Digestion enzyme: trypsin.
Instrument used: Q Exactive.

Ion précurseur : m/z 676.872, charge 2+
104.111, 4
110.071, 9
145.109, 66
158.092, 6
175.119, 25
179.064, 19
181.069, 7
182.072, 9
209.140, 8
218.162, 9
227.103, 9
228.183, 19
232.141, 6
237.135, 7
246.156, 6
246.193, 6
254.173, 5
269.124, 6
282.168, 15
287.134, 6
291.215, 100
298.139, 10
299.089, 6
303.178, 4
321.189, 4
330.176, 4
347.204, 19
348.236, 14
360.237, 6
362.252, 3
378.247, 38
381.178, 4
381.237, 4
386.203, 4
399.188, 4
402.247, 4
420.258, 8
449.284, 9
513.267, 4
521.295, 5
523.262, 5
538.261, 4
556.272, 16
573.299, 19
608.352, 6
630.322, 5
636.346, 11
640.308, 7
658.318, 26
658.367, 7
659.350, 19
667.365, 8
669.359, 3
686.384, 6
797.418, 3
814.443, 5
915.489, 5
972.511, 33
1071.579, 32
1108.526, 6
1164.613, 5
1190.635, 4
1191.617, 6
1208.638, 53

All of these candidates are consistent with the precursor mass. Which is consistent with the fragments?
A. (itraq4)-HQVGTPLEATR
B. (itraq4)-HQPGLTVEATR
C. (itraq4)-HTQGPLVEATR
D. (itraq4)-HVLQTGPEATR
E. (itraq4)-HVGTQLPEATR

E, sequence (itraq4)-HVGTQLPEATR. Ion types: b and y; matched: 6 for A, 4 for B, 4 for C, 8 for D and 11 for E.

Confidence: 0.99
Marked peaks: y1 = 175.119, y3 = 347.204, y5 = 573.299, y6 = 686.384, y7 = 814.443, y8 = 915.489, y9 = 972.511, y10 = 1071.579, b1 = 282.168, b2 = 381.237, b5 = 667.365, y1-NH3 = 158.092, y3-NH3 = 330.176, y5-NH3 = 556.272, y6-NH3 = 669.359, y7-NH3 = 797.418, b4-H2O = 521.295, a1 = 254.173, int. GTQ-H2O = 269.124, int. GTQ = 287.134, int. PEA = 298.139, int. VGTQ = 386.203, int. PEAT = 399.188, immonium H = 110.071, whole tag = 145.109